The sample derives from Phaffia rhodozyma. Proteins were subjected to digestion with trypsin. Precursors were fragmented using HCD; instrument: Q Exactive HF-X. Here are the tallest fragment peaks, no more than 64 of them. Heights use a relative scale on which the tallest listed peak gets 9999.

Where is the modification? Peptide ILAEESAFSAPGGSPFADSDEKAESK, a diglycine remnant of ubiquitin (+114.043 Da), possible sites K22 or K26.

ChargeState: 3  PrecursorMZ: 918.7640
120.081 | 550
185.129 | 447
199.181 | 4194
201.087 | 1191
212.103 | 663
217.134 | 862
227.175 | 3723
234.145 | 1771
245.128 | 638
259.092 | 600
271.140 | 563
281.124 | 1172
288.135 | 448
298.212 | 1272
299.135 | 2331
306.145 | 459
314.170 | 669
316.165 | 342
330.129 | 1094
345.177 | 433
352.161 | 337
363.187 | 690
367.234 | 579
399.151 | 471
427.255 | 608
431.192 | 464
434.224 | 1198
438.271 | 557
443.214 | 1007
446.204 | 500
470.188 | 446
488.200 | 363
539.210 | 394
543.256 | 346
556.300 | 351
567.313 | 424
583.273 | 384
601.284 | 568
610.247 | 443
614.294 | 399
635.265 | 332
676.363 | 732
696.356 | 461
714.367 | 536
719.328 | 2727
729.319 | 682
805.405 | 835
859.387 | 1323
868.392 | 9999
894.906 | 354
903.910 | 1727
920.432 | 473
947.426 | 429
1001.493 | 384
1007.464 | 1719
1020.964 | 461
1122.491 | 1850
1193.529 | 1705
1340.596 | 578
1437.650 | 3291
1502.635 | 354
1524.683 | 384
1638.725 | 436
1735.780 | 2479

Judged by y2 at 234.145, y3 at 363.187 and y4 at 434.224, the fit is to K22 and not to K26. Site: K22. Peptide: ILAEESAFSAPGGSPFADSDEK(gg)AESK.

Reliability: very strong
Peaks accounted for: 234.145 -> y2 +SK; 363.187 -> y3 +E; 434.224 -> y4 +A; 676.363 -> y5 +K(gg); 805.405 -> y6 +E; 920.432 -> y7 +D; 1007.464 -> y8 +S; 1122.491 -> y9 +D; 1193.529 -> y10 +A; 1340.596 -> y11 +F; 1437.650 -> y12 +P; 719.328 -> y12 2+; 1524.683 -> y13 +S; 1638.725 -> y15 +GG; 1735.780 -> y16 +P; 868.392 -> y16 2+; 903.910 -> y17 2+ +A; 947.426 -> y18 2+ +S; 1020.964 -> y19 2+ +F; 227.175 -> b2 +IL; 298.212 -> b3 +A; 427.255 -> b4 +E; 556.300 -> b5 +E; 714.367 -> b7 +SA; 345.177 -> y3-H2O; 859.387 -> y16-H2O 2+; 894.906 -> y17-H2O 2+; 696.356 -> b7-H2O; 1001.493 -> b10-H2O; 199.181 -> a2; 185.129 -> internal LA; 201.087 -> internal AE; 212.103 -> internal PGG; 217.134 -> internal PF-CO; 245.128 -> internal PF; 259.092 -> internal EE; 288.135 -> internal SAF-H2O; 299.135 -> internal PGGS; 306.145 -> internal SAF; 314.170 -> internal LAE; 316.165 -> internal PFA; 330.129 -> internal AEE; 431.192 -> internal PFAD; 443.214 -> internal LAEE; 543.256 -> internal PGGSPF; 120.081 -> immonium F